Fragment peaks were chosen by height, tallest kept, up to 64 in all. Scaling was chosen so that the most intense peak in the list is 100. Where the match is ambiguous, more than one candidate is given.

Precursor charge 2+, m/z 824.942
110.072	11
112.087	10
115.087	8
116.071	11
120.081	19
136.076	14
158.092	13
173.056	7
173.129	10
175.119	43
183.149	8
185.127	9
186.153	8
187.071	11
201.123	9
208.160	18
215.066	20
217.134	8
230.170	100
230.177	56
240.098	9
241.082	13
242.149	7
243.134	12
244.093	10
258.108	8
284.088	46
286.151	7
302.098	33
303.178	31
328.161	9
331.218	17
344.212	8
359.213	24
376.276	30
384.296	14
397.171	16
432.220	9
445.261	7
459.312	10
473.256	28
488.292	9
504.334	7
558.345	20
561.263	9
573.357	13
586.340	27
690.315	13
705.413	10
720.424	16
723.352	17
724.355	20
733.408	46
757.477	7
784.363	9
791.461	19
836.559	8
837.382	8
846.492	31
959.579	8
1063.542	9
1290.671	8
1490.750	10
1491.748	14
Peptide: [TMT6plex]-ENLFILEEEQR - 0.99
Modified residues: a TMT 6/10/11-plex tag on the N-terminus | Explained intensity: 44% | Backbone bonds with an ion: 10 of 10 | Measured neutral mass: 1647.869 Da
Peak annotations: 230.170 [cleaved tag], 733.408 [b4], 175.119 [y1], 846.492 [b5], 303.178 [y2], 473.256 [b2], 586.340 [b3], 359.213 [b1], 558.345 [a3], 120.081 [immonium F], 331.218 [a1], 158.092 [y1-NH3], 705.413 [a4], 112.087 [immonium R-NH3], 561.263 [y4], 432.220 [y3], 1063.542 [y8], 1290.671 [y10], 959.579 [b6], 445.261 [a2], 286.151 [y2-NH3]

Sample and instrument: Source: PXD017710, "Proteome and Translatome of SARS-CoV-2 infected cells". The sample comes from Homo sapiens. Experimental condition: run type: fraction series; material: cells; fraction: 2. The proteins had been digested by trypsin. The peptide ions were fragmented by HCD; the mass spectrometer was Q Exactive HF.